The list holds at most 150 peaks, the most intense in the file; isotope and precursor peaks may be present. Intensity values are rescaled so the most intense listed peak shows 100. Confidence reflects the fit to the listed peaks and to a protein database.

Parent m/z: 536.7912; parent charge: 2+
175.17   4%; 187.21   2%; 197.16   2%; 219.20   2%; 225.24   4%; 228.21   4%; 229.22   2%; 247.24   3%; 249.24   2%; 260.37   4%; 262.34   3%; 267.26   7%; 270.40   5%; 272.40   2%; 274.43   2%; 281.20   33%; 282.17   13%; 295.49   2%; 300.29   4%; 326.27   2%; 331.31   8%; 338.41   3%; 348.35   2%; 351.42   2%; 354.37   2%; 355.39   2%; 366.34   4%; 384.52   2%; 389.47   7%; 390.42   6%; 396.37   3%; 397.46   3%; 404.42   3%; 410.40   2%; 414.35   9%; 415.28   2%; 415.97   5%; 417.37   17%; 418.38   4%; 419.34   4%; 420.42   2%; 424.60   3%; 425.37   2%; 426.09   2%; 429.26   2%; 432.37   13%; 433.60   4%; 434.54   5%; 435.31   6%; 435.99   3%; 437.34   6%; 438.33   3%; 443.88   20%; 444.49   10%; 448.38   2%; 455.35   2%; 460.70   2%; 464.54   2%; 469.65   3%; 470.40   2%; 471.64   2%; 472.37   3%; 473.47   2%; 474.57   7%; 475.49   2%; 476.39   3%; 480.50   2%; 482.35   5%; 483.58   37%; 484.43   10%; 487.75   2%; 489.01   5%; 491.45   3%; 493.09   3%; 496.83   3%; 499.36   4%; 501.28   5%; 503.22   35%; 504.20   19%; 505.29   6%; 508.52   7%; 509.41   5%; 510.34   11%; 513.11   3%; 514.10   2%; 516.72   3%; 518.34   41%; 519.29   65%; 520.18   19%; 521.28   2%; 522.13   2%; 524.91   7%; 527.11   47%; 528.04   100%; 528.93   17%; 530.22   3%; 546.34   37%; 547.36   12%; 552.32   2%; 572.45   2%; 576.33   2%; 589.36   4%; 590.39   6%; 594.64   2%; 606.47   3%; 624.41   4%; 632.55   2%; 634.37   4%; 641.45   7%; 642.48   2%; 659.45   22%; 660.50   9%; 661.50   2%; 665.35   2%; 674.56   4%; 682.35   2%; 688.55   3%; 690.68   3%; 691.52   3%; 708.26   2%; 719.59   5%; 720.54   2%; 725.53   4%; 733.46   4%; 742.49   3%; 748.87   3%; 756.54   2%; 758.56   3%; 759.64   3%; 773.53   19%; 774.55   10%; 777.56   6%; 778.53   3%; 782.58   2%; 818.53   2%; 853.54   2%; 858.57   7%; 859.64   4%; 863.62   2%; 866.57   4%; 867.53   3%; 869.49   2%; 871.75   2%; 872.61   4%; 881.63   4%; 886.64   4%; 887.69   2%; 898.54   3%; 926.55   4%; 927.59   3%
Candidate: ADLNLNTGVR
Certainty: 99%
Modifications: none
Monoisotopic mass: 1071.5673 Da
Precursor mass error: +0.5 ppm
Matched intensity: 29%
Observed mass: 1071.568 Da
Ions assigned:
175.17 → y1 +R
331.31 → y3 +GV
432.37 → y4 +T
546.34 → y5 +N
659.45 → y6 +L
773.53 → y7 +N
886.64 → y8 +L
443.88 → y8++
187.21 → b2 +AD
300.29 → b3 +L
742.49 → b7
898.54 → b9 +GV
396.37 → b4-H2O
510.34 → b5-NH3
624.41 → b6-NH3
414.35 → b4 or y4-H2O
528.04 → prec-H2O++
547.36 → y5 iso1
660.50 → y6 iso1
774.55 → y7 iso1
887.69 → y8 iso1

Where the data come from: Species in the dataset: Bathymodiolus thermophilus and Bathymodiolus azoricus. Recorded for this sample: material: gill tissue. Digestion of the proteins employed trypsin. Expect fragment mass errors of up to 0.5 m/z.